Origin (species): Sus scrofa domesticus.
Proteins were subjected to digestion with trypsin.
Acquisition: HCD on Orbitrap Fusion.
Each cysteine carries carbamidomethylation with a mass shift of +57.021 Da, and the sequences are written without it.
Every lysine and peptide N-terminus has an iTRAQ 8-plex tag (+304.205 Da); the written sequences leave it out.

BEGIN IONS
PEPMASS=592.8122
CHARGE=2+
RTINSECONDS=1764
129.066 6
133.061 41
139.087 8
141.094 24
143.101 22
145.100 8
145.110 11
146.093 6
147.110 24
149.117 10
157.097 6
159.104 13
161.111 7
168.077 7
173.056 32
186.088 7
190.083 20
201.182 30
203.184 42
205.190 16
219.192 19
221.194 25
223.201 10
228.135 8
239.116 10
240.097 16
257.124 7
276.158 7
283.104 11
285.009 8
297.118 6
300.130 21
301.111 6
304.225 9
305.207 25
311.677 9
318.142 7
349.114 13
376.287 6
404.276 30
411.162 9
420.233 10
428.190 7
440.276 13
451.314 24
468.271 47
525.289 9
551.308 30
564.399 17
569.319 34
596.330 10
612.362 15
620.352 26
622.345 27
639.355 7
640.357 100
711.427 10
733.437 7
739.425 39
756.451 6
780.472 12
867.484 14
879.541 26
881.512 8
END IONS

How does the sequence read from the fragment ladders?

The 2+ precursor at m/z 592.8122 corresponds to a neutral mass of 1183.610 Da.

In the y series, reading runs from the C-terminus and begins at water plus a proton (19.018):
y1 133.061: +114.043 = N
y2 190.083: +57.022 = G
y3 318.142: +128.059 = Q
Delta mass, final y ion to intact peptide (MH+): 866.48 = a gap (residues unknown)

Reading from the N-terminal end, the b series starts at a proton (1.007):
b1 468.271: +467.264 = Y with the terminal +304.21
b2 569.319: +101.048 = T
b3 640.357: +71.038 = A
b4 739.425: +99.068 = V
b5 867.484: +128.059 = Q
How far from the last b ion to MH+ minus water? 299.12 = a gap (residues unknown)

Peptide match YTAVQQGN; calc. mass 1183.614 Da.

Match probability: 0.99
What each peak is: 133.061 [y(1)], 173.056 [y(2)-NH3], 190.083 [y(2)], 300.130 [y(3)-H2O], 301.111 [y(3)-NH3], 318.142 [y(3)], 428.190 [y(4)-H2O], 440.276 [a(1)], 468.271 [b(1)], 551.308 [b(2)-H2O], 569.319 [b(2)], 612.362 [a(3)], 622.345 [b(3)-H2O], 640.357 [b(3)], 711.427 [a(4)], 739.425 [b(4)], 867.484 [b(5)]